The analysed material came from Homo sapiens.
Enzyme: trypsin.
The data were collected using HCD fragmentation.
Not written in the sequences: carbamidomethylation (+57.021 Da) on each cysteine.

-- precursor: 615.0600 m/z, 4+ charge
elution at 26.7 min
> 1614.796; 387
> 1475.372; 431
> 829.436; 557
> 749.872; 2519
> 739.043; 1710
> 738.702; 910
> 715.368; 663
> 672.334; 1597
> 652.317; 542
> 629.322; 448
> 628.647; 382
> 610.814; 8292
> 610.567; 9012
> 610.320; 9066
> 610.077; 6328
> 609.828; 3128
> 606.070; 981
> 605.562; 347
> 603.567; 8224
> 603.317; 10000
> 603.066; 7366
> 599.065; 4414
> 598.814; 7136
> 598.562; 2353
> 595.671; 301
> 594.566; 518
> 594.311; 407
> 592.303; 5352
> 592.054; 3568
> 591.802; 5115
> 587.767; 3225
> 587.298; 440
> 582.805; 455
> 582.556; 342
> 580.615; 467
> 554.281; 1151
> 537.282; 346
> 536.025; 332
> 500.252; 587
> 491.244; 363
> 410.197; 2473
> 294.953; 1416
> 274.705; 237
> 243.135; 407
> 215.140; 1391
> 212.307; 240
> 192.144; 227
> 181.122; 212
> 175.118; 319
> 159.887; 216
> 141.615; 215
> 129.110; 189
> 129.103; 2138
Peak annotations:
| m/z | ion |
|---|---|
| 175.118 | y1 |
| 215.140 | a2 |
| 243.135 | b2 |
| 410.197 | y7++ |
| 491.244 | y4 |
| 500.252 | y13+++ |
| 587.767 | y10++ |
| 610.567 | p-H2O++++ |
| 610.814 | p-NH3++++ |
| 715.368 | y18+++ |
| 739.043 | y19+++ |
| 749.872 | y13++ |
Top candidate: ELAKMKQ(deam)EPVKPEEGRDMANR
Assignment confidence: favoured, 80%
Lower-ranked matches: ELAKMKQEPVKPEEGRDMANR via the M+1 peak, outside chance, 10%
Either deamidation, or the instrument picked a heavier isotope.
From protein: Transforming protein RhoA (RHOA, P61586) | Location: 130-150